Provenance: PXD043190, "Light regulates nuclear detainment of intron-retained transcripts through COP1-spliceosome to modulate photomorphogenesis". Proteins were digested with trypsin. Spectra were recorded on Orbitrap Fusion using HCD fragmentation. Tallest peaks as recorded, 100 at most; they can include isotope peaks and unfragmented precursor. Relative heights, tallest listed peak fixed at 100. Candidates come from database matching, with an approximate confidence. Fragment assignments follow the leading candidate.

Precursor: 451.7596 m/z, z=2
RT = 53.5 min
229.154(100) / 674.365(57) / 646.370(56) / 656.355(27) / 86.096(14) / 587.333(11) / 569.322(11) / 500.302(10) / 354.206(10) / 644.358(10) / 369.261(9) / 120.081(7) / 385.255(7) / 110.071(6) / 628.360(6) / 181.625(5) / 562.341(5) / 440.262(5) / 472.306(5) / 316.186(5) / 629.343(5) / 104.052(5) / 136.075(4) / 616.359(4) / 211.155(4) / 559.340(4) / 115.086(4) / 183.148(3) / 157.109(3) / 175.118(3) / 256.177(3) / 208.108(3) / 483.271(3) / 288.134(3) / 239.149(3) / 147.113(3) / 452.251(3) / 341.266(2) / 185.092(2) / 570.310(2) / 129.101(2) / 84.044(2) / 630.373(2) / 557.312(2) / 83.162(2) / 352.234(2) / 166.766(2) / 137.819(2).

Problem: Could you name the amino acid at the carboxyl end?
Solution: L/I, that is, leucine or isoleucine.

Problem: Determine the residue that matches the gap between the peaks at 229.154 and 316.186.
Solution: The observed gap, 87.032, agrees with the residue mass of serine (S), 87.032.

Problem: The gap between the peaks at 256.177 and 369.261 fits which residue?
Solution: The residue matching the gap of 113.084 is leucine or isoleucine (L/I), residue mass 113.084.

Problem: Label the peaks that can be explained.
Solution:
imm. L/I	86.096
imm. M	104.052
int. SP	185.092
y2	229.154
b2-NH3	239.149
b2	256.177
y3	316.186
a3	341.266
b3-NH3	352.234
b3	369.261
a4	472.306
b4-NH3	483.271
b4	500.302
a5	559.340
b5-H2O	569.322
b5-NH3	570.310
b5	587.333
a6	646.370
b6-H2O	656.355
b6	674.365

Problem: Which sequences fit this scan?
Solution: RVIMSSPL 0.98